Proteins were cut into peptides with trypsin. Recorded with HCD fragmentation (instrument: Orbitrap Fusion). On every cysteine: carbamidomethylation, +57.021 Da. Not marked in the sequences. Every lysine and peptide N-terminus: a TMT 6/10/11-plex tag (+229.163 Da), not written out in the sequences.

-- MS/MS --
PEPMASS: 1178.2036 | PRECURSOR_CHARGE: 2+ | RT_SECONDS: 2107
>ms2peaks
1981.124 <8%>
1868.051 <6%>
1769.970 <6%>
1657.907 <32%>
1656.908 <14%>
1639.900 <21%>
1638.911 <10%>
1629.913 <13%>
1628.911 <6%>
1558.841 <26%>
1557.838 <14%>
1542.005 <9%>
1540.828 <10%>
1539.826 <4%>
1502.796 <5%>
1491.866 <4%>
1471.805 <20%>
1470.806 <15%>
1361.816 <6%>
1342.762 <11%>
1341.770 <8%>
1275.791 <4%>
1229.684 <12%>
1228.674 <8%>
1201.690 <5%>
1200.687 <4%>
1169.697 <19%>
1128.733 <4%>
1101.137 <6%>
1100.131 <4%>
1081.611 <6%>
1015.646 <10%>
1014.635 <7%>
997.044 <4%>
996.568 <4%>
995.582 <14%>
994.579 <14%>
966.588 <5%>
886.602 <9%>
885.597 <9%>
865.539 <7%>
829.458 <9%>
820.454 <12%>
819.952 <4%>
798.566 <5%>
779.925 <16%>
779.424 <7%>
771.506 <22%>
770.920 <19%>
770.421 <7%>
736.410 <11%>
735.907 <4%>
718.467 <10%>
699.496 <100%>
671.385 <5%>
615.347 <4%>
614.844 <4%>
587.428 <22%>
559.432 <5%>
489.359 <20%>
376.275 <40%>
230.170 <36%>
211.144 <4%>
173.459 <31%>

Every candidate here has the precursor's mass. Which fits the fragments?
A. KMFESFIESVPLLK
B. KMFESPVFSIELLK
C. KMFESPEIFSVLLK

The answer is A, KMFESFIESVPLLK.

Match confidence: near certain, 99%
Peak assignments:
y1+ +K	376.275
y2+ +L	489.359
y4+ +PL	699.496
y5+ +V	798.566
y6+ +S	885.597
y7+ +E	1014.635
y10+ +SFI	1361.816
b1+ +K	587.428
b2+ +M	718.467
b3+ +F	865.539
b4+ +E	994.579
b5+ +S	1081.611
b6+ +F	1228.674
b7+ +I	1341.770
b7++	671.385
b8+ +E	1470.806
b8++	735.907
b9+ +S	1557.838
b9++	779.424
b10+ +V	1656.908
b9-H2O+	1539.826
b9-H2O++	770.421
b10-H2O++	819.952
a1+	559.432
a4+	966.588
a6+	1200.687
a10+	1628.911
precursor-NH3++	1169.697
int(PL)	211.144
tag ion	230.170
y6+ isotope	886.602
b4+ isotope	995.582
a6+ isotope	1201.690
b7+ isotope	1342.762
b8+ isotope	1471.805